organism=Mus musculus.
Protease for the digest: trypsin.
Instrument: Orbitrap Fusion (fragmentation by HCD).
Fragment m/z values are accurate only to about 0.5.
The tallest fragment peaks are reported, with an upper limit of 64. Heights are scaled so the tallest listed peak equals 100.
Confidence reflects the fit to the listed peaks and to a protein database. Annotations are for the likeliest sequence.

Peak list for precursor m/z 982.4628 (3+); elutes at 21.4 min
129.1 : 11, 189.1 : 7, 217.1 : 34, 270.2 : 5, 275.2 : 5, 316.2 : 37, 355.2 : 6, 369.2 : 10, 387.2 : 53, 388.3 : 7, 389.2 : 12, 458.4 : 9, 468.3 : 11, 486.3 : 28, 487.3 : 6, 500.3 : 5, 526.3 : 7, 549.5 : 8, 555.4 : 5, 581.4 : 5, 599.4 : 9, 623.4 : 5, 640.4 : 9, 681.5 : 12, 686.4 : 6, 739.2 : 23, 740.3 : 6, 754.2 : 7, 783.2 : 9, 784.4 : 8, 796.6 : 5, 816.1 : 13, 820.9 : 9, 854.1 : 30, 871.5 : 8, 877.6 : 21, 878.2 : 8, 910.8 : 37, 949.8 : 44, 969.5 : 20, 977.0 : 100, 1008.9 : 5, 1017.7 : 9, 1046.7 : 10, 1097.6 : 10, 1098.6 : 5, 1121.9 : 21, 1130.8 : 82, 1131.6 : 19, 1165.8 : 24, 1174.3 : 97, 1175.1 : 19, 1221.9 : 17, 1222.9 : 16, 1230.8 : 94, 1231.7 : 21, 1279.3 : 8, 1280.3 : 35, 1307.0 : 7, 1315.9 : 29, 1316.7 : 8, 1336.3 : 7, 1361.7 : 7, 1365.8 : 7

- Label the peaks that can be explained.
  y2+ +QK 275.2; y3+ +N 389.2; y4+ +H 526.3; y5+ +N 640.4; y8+ +DDV 969.5; y9+ +K 1097.6; y9++ 549.5; y11+ +TY 1361.7; y11++ 681.5; y13++ +DD 796.6; y17++ 1017.7; y19++ +PE 1130.8; y19+++ 754.2; y20++ +S 1174.3; y20+++ 783.2; y21++ +L 1230.8; y21+++ 820.9; y22++ +V 1280.3; y23++ +A 1315.9; y23+++ 877.6; y24+++ +V 910.8; b2+ +SE 217.1; b3+ +V 316.2; b4+ +A 387.2; b5+ +V 486.3; b6+ +L 599.4; b7+ +S 686.4; b19++ 1046.7; b23++ 1279.3; b24++ +N 1336.3; y1-H2O+ 129.1; y5-NH3+ 623.4; b4-H2O+ 369.2; b5-H2O+ 468.3; b6-H2O+ 581.4; a2+ 189.1; a5+ 458.4; b4+ isotope 388.3; b5+ isotope 487.3; y9+ isotope 1098.6

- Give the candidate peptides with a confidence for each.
  * SEVAVLSPEKAENDDTYKDDVNHNQK, firm

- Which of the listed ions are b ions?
  b2, b3, b4, b5, b6, b7, b19, b23 and b24.

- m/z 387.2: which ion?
  That peak, m/z 387.2, is b4+: the first 4 residues (SEVA), charge 1+.